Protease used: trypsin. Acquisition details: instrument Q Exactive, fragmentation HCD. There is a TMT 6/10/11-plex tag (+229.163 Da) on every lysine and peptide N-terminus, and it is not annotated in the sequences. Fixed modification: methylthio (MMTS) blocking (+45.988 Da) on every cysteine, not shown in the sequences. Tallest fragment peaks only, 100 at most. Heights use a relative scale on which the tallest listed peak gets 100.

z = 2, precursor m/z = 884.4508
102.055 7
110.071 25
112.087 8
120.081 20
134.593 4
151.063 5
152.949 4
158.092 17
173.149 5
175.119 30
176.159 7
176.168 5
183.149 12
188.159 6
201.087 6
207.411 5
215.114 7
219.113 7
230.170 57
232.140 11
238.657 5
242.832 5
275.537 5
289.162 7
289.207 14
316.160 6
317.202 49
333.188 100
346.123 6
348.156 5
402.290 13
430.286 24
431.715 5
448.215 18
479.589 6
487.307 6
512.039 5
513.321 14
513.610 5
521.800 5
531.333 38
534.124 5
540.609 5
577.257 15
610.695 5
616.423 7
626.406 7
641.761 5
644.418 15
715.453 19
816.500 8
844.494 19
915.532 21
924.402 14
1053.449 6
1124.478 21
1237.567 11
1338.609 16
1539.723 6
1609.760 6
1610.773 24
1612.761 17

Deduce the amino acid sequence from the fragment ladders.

The precursor ion (m/z 884.4508, charge 2+) has a neutral mass of 1766.887 Da.

Series: y; read from: C-terminus; start: water plus a proton (19.018):
y1 175.119: +156.101 = R
y2 232.140: +57.021 = G
y3 333.188: +101.048 = T
y4 448.215: +115.027 = D
y5 577.257: +129.042 = E
y ion 924.402: +347.145 = a gap of unknown composition
y ion 1053.449: +129.047 = E
y ion 1124.478: +71.029 = A
y ion 1237.567: +113.089 = L/I
y ion 1338.609: +101.042 = T
MH+ - last y ion: 429.29 = maybe L/I + S, or T + V, after taking off the terminal +229.16; order not shown

b series, read from the N-terminus, starting from a proton (1.007):
b1 317.202: +316.195 = S with the terminal +229.16
b2 430.286: +113.084 = L/I
b3 531.333: +101.047 = T
b4 644.418: +113.085 = L/I
b5 715.453: +71.035 = A
b6 844.494: +129.041 = E
b7 915.532: +71.038 = A

Between the cleavages of b 915.532 and y 577.257, by the precursor mass: 276.11 = maybe E + F; order not shown

Reading, N- to C-terminus: SLTLAEA{276.11}EDTGR (unresolved stretches are given as masses). Leu and Ile weigh the same, so both are written L.

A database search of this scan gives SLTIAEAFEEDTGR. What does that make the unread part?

276.11: FE, 276.111 by calculation
Calculated mass 1766.889 Da; observed 1766.887 Da.

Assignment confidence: near certain
Fragment annotation: {"175.119": "y1", "232.140": "y2", "333.188": "y3", "448.215": "y4", "577.257": "y5", "924.402": "y8", "1053.449": "y9", "1124.478": "y10", "1237.567": "y11", "1338.609": "y12", "317.202": "b1", "430.286": "b2", "531.333": "b3", "644.418": "b4", "715.453": "b5", "844.494": "b6", "915.532": "b7", "158.092": "y1-17", "215.114": "y2-17", "316.160": "y3-17", "513.321": "b3-18", "626.406": "b4-18", "289.207": "a1", "402.290": "a2", "616.423": "a4", "816.500": "a6", "201.087": "internal-AE", "219.113": "internal-AF", "346.123": "internal-EDT", "348.156": "internal-EAF", "102.055": "E immonium", "112.087": "R-17 immonium", "120.081": "F immonium", "230.170": "whole tag"}